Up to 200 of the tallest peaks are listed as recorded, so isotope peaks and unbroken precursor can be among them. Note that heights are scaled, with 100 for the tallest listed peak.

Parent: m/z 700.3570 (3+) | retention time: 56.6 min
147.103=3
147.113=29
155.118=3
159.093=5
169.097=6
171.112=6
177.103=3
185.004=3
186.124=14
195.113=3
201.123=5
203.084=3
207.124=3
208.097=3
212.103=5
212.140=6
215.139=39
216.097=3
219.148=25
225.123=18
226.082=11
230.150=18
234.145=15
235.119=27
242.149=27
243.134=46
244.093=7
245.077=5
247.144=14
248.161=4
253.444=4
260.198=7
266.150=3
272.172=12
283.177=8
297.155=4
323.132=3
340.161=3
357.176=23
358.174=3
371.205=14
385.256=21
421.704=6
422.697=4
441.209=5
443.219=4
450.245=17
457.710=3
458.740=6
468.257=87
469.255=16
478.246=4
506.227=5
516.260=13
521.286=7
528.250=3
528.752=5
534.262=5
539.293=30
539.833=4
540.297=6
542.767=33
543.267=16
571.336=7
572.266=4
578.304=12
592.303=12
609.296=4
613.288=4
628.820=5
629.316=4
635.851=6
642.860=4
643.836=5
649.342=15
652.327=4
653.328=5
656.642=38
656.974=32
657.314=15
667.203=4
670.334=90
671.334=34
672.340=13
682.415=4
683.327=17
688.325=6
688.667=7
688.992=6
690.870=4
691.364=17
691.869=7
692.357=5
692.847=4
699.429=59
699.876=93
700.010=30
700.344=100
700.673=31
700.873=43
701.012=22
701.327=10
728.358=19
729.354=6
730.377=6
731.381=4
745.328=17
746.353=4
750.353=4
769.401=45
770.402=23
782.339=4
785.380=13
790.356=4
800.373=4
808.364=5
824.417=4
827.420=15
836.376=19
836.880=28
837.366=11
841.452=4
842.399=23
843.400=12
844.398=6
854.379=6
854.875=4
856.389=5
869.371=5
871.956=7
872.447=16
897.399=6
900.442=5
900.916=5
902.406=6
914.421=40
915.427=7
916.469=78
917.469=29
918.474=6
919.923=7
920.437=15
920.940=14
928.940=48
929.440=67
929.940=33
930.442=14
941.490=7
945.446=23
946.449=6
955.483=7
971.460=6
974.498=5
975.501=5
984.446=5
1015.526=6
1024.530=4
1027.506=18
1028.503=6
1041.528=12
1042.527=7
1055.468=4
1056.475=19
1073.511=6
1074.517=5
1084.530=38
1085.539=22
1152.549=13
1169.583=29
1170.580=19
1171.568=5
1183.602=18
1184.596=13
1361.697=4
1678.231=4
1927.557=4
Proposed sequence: IENPK[Carbamidomethyl]TSQEVFVMAPHSK [moderate, 70%]; none of these [very weak, 30%]
Measured neutral mass: 2098.049 Da
Peak identities:
147.11: y1
169.10: int(AP)
177.10: y3-H2O^2
203.08: int(MA)
207.12: int(PH-CO)
212.10: int(NP)
215.14: a2
216.10: int(SQ)
219.15: int(VF-CO)
225.12: b2-H2O
226.08: int(EN-H2O)
234.15: y2
235.12: int(PH)
243.13: b2
244.09: int(EN)
247.14: int(VF)
283.18: int(PK[Carbamidomethyl])
357.18: b3
371.21: y3
450.25: y4-H2O
458.74: y8^2
468.26: y4
478.25: b8^2
521.29: y5-H2O
534.26: b9-NH3^2
539.29: y5
540.30: y5 iso1
542.77: b9^2
543.27: b9^2 iso1
592.30: b10^2
652.33: y6-H2O
670.33: y6
671.33: y6 iso1
672.34: y6 iso2
728.36: int(PK[Carbamidomethyl]TSQE)
769.40: y7
770.40: y7 iso1
827.42: b7
871.96: y15^2
916.47: y8
917.47: y8 iso1
918.47: y8 iso2
955.48: b8
1015.53: y9
1084.53: b9
1085.54: b9 iso1
1183.60: b10
1184.60: b10 iso1

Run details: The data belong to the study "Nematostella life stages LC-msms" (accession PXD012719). The origin of the sample is Nematostella vectensis. Proteins were subjected to digestion with trypsin. Instrument used: Q Exactive. Fragmentation used: HCD.